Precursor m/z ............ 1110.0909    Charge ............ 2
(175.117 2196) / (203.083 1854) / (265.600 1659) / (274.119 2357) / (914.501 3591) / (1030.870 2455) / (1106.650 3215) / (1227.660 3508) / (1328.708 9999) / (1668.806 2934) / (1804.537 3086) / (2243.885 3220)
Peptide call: MAAVLEYLTAEILELAGNAAR, probable, 90%
Modifications: none; Formula: C98H163N25O31S; Calculated monoisotopic mass: 2218.1668 Da; Mass error: +0.2 ppm; Intensity explained: 59%; Order not fixed by the main ion series: M1-A2, V4-L8, A10-I12, L13-A20
Peak assignments: y1 175.117, b2 203.083, b3 274.119, y9 914.501, y12 1227.660, y13 1328.708

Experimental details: Species of origin: Homo sapiens. Digested with trypsin. Recorded on Q Exactive. These are deconvoluted peaks, so an ion of higher charge, the precursor included, can appear at its 1+ m/z.